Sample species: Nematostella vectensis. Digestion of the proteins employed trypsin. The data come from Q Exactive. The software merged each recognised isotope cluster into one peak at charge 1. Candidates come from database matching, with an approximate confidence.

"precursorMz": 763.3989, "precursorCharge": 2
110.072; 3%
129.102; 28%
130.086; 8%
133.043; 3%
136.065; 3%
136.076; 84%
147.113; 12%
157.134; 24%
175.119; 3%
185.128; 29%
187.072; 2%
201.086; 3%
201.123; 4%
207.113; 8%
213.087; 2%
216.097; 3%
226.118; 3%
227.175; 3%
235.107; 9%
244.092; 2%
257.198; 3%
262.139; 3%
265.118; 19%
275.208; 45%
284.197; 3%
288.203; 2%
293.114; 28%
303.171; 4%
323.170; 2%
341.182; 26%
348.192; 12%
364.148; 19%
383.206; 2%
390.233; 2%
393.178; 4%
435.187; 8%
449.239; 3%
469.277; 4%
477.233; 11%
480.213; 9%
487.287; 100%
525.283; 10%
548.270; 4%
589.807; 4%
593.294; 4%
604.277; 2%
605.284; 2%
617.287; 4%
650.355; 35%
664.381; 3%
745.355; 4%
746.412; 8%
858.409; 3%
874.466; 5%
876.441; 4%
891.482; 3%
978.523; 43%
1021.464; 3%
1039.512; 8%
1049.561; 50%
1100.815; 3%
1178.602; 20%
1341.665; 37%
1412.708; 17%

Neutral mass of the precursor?
Take the m/z, subtract 1.00728, multiply what remains by 2, and you get 1524.783 Da.

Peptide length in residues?
13 amino acid residues.

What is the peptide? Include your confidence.
LAYEASQLYPDKK [confident, 99%]

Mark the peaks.
147.113 = y1, 275.208 = y2, 390.233 = y3, 487.287 = y4, 650.355 = y5, 891.482 = y7, 978.523 = y8, 1049.561 = y9, 525.283 = y9²⁺, 1178.602 = y10, 589.807 = y10²⁺, 1341.665 = y11, 1412.708 = y12, 185.128 = b2, 348.192 = b3, 477.233 = b4, 548.270 = b5, 876.441 = b8, 1039.512 = b9, 129.102 = y1-H2O, 130.086 = y1-NH3, 257.198 = y2-H2O, 469.277 = y4-H2O, 746.412 = y6-NH3, 874.466 = y7-NH3, 617.287 = b6-H2O, 745.355 = b7-H2O, 157.134 = a2, 449.239 = a4, 201.086 = int. EA, 207.113 = int. AY-CO, 213.087 = int. PD, 216.097 = int. SQ, 235.107 = int. AY, 265.118 = int. YE-CO, 293.114 = int. YE, 341.182 = int. PDK, 364.148 = int. AYE, 435.187 = int. AYEA, 136.076 = Y immonium

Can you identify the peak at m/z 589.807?
m/z 589.807 is y10²⁺: the last 10 residues (EASQLYPDKK), charge 2+.

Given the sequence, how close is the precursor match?
The m/z calculates to 763.3985, so the error is +0.5 ppm.

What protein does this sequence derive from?
Acetylserotonin O-methyltransferase (NEMVEDRAFT_v1g179511, A7RLU9), residues 195 to 207.